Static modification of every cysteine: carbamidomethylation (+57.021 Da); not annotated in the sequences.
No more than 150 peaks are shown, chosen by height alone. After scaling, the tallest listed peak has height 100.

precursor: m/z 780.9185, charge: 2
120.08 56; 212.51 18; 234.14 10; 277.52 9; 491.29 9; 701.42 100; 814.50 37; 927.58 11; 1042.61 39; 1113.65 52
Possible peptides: {"FGDGAADILPLSGLSK": "90%"}
Mods: none; Mass error: +1.9 ppm; Matched intensity: 92%; Backbone bonds with an ion: 7 of 15; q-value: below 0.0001; Neutral mass: 1559.822 Da
Peak assignments:
120.08: immonium F
234.14: y2
491.29: y5
701.42: y7
814.50: y8
927.58: y9
1042.61: y10
1113.65: y11

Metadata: Species sampled: Microbacterium sp. Experimental condition: strain: Viu2A. The peptides come from proteins digested with trypsin. Instrument: Q Exactive HF.